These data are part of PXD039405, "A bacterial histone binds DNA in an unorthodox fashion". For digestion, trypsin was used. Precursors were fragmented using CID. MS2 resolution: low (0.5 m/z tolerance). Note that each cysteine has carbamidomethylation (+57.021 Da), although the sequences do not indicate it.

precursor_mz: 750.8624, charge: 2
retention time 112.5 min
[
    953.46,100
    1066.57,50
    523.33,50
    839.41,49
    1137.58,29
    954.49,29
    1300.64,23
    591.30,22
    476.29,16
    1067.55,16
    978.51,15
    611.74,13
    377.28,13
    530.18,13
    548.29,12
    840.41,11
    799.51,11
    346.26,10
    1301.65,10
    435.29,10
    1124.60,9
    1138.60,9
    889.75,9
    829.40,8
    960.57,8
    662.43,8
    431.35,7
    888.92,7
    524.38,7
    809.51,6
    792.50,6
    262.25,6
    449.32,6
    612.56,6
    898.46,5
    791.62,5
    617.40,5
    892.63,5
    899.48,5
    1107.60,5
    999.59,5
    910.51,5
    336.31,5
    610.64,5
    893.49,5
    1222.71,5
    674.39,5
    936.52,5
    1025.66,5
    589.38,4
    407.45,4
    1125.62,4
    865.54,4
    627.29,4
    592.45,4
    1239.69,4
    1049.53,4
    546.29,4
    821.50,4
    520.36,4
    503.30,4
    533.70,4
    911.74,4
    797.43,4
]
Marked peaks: 262.25 (y2), 377.28 (y3), 476.29 (y4), 591.30 (y5), 839.41 (y7), 953.46 (y8), 1066.57 (y9), 1137.58 (y10), 1300.64 (y11), 435.29 (b4), 548.29 (b5), 662.43 (b6), 809.51 (b7), 910.51 (b8), 1025.66 (b9), 1124.60 (b10), 1239.69 (b11), 674.39 (y6-18), 821.50 (y7-18), 936.52 (y8-17), 1049.53 (y9-17), 346.26 (b3-18), 792.50 (b7-17), 892.63 (b8-18), 1107.60 (b10-17), 1222.71 (b11-17), 336.31 (a3), 520.36 (a5), 592.45 (y5 isotope), 840.41 (y7 isotope), 954.49 (y8 isotope), 1067.55 (y9 isotope), 1125.62 (b10 isotope), 1138.60 (y10 isotope), 1301.65 (y11 isotope)
Proposed sequence: VTYALNFTDVDDK
Match confidence: high, 99%
Calculated mass: 1499.7144 Da; Precursor error: -2.8 ppm; Explained intensity: 69%; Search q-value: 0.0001; From protein: Cysteine--tRNA ligase (cysS, Q6MKR7); Residues: 61-73; Protein's organism: Bdellovibrio bacteriovorus; Neutral mass: 1499.710 Da